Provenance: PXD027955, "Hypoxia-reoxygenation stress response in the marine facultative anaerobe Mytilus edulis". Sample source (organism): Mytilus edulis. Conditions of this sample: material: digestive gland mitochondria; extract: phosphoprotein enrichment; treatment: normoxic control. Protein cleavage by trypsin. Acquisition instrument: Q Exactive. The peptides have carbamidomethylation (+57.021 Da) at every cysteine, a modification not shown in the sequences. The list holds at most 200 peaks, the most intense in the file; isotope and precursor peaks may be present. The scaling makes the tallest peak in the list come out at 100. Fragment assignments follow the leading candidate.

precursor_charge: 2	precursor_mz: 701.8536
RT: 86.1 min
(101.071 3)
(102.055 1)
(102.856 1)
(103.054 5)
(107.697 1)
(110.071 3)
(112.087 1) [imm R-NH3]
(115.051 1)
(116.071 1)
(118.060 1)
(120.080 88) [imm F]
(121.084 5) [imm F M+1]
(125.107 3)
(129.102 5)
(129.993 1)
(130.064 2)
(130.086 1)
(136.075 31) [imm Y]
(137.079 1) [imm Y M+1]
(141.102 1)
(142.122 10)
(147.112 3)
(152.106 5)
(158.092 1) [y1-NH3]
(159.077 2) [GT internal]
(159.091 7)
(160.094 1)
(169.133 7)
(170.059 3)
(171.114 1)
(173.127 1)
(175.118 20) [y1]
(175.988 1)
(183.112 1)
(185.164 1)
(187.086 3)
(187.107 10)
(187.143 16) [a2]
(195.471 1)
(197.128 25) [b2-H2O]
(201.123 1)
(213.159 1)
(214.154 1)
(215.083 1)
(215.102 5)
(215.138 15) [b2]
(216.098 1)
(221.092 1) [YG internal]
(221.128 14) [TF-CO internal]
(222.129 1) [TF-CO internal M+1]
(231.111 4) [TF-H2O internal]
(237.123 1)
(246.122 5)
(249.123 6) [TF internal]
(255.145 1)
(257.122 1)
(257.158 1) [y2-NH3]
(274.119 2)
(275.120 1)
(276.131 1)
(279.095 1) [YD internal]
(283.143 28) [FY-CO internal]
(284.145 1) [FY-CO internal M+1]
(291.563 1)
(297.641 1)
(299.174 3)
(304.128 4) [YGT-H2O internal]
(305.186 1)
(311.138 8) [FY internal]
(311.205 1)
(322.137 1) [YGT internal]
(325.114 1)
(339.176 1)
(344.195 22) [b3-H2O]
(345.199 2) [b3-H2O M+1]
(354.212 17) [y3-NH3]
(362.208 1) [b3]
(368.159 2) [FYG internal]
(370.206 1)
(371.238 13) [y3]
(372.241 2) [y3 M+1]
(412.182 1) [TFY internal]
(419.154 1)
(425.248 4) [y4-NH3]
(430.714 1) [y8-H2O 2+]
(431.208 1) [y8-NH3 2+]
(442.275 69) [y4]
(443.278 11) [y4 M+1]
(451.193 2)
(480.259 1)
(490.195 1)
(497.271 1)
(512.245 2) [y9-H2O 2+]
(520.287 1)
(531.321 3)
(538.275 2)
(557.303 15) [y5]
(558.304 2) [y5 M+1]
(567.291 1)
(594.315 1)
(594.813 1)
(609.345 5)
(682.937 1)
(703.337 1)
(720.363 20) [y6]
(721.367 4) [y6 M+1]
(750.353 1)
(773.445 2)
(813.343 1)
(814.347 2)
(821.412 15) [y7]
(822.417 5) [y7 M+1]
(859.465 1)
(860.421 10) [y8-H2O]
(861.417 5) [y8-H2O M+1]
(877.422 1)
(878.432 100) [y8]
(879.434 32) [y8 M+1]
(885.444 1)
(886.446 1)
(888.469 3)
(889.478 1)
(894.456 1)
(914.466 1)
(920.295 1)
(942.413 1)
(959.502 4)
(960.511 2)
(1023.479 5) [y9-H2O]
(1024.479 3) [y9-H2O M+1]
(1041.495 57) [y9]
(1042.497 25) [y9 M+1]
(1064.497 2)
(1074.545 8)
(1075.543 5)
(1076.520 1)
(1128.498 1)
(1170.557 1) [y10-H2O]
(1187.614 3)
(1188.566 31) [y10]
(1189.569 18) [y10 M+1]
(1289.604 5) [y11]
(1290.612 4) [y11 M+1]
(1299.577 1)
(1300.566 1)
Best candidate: LTFYGTYDAPVR 0.99
Molecular formula: C66H95N15O19
Matched intensity: 81%
Species: Mytilus edulis